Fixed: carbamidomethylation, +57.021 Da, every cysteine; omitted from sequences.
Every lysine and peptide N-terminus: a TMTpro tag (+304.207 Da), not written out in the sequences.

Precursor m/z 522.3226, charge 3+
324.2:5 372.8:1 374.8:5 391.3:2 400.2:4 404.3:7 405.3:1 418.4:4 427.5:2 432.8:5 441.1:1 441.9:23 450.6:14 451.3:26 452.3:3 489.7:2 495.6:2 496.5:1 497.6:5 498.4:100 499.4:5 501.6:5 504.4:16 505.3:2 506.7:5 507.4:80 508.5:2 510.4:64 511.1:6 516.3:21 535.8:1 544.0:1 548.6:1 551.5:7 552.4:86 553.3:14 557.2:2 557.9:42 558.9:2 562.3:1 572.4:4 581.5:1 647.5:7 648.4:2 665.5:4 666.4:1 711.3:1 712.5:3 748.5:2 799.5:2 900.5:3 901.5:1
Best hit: VPPNSTLTK (very strong)
Elemental formula: C58[13C]14H123N13[15N]4O20 | Intensity explained: 74% | Bond coverage: 6 of 8 | Taxon: Homo sapiens | Neutral mass: 1563.946 Da | Residues whose order the peaks leave open: P2-N4
Fragment annotation: 498.4 -> b7-H2O²⁺; 552.4 -> y2; 507.4 -> b7²⁺; 557.9 -> b8²⁺; 451.3 -> y1; 441.9 -> b6-H2O²⁺; 516.3 -> precursor-H2O³⁺; 553.3 -> y2 iso1; 450.6 -> b6²⁺; 647.5 -> y3-H2O; 404.3 -> b1; 374.8 -> y4-H2O²⁺; 665.5 -> y3; 400.2 -> b5²⁺; 452.3 -> y1 iso1; 900.5 -> b6; 712.5 -> b4; 427.5 -> y5²⁺; 799.5 -> b5; 648.4 -> y3-H2O iso1; 666.4 -> y3 iso1; 405.3 -> b1 iso1; 901.5 -> b6 iso1

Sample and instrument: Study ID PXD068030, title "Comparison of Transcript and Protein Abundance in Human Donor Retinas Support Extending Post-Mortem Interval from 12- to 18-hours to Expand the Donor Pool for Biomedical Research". This one is from Homo sapiens. Sample details: material: retina (macular punch inferior to fovea); mixed in multiplex: post-mortem interval 12 h and 18 h, 7 donors; fraction: high pH fraction 26% acetonitrile. Digestion was done with trypsin. The peptide ions were fragmented by CID; the mass spectrometer was Orbitrap Eclipse. Expect fragment mass errors of up to 0.5 m/z.